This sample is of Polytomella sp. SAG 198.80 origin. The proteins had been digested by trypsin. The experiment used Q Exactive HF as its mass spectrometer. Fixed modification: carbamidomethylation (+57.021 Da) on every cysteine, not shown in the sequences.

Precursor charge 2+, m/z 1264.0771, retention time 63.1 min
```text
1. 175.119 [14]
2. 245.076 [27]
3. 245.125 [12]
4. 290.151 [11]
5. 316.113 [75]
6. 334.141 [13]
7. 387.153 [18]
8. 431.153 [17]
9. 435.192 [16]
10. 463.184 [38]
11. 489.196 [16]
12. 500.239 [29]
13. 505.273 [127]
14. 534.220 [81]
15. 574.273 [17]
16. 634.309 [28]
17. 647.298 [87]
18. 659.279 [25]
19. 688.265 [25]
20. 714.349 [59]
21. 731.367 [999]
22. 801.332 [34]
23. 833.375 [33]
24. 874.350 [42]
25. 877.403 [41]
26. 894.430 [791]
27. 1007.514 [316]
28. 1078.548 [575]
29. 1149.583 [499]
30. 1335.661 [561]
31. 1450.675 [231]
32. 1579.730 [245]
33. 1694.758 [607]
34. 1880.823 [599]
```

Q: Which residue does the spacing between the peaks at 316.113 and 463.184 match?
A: The match is phenylalanine (F): gap 147.071, residue mass 147.068.

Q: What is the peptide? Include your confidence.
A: DEAFALWDEDWAALYPEGSVSR (confidence 99%)

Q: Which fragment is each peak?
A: y(1) 175.119, y(5) 505.273, y(6) 634.309, y(7) 731.367, y(8) 894.430, y(9) 1007.514, y(10) 1078.548, y(11) 1149.583, y(12) 1335.661, y(13) 1450.675, y(14) 1579.730, y(15) 1694.758, y(16) 1880.823, b(2) 245.076, b(3) 316.113, b(4) 463.184, b(5) 534.220, b(6) 647.298, b(7) 833.375, y(2)-NH3 245.125, y(7)-NH3 714.349, y(8)-NH3 877.403, internal-AFA 290.151, internal-WDE 431.153

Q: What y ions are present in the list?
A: y1, y5, y6, y7, y8, y9, y10, y11, y12, y13, y14, y15 and y16.

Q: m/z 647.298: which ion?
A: The peak at m/z 647.298 is b(6): the first 6 residues (DEAFAL), charge 1+.

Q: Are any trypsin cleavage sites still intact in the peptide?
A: Zero.